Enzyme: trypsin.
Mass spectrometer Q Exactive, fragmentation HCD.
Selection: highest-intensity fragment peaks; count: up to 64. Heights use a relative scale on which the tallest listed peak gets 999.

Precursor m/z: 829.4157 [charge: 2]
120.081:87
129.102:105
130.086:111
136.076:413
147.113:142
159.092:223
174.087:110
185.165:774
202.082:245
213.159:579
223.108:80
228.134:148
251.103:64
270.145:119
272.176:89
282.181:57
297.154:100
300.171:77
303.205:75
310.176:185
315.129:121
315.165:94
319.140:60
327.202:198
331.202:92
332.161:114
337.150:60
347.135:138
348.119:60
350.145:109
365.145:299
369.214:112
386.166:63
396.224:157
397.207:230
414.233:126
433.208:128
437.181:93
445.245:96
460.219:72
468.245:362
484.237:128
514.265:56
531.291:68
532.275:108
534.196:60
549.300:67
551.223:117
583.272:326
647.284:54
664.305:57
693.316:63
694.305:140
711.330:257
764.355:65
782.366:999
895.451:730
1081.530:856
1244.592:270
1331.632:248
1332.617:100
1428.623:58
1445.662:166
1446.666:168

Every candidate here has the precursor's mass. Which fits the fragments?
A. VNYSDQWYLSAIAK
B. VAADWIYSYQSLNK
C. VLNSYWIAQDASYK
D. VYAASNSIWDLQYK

Best fit: C

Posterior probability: 0.99
Fragment matches:
129.10	y1-H2O
130.09	y1-NH3
136.08	imm(Y)
147.11	y1
159.09	imm(W)
174.09	int. NS-CO
185.17	a2
202.08	int. NS
213.16	b2
223.11	int. SY-CO
228.13	int. LN
251.10	int. SY
272.18	int. WI-CO
297.15	int. LNS-H2O
300.17	int. WI
310.18	y2
315.13	int. AQD
315.17	int. LNS
327.20	b3
347.14	int. NSY-H2O
365.15	int. NSY
386.17	int. AQDA
396.22	b4-H2O
397.21	y3
414.23	b4
437.18	int. SYW
468.25	y4
551.22	int. NSYW
583.27	y5
693.32	y6-H2O
694.31	y6-NH3
711.33	y6
764.36	y7-H2O
782.37	y7
895.45	y8
1081.53	y9
1244.59	y10
1331.63	y11
1445.66	y12
1446.67	y12+i